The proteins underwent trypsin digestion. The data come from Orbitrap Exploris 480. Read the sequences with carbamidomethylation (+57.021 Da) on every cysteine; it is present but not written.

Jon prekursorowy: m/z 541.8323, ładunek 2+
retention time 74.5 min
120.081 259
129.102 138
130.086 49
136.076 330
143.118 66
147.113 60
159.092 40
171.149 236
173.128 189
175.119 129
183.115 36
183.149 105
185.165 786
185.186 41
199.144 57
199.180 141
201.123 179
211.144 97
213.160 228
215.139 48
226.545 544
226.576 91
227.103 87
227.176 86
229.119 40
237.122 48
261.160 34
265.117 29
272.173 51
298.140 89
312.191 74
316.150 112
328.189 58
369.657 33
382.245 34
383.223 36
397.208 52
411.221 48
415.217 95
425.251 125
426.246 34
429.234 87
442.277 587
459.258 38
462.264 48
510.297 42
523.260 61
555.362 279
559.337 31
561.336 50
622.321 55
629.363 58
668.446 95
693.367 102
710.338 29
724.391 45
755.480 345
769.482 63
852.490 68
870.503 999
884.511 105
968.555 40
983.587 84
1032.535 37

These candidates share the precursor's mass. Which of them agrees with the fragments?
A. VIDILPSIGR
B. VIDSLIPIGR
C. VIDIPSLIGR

Option B, VIDSLIPIGR.

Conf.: 0.99
Assignments: 173.13 internal-SL-CO; 175.12 y1+; 183.15 internal-IP-CO; 185.17 a2+; 199.18 internal-LI-CO; 201.12 internal-SL; 211.14 internal-IP; 213.16 b2+; 227.18 internal-LI; 229.12 internal-ID; 298.14 internal-IDS-H2O; 316.15 internal-IDS; 328.19 b3+; 397.21 b4-H2O+; 415.22 b4+; 425.25 y4-NH3+; 429.23 internal-IDSL; 442.28 y4+; 510.30 b5-H2O+; 555.36 y5+; 668.45 y6+; 755.48 y7+; 852.49 y8-H2O+; 870.50 y8+; 983.59 y9+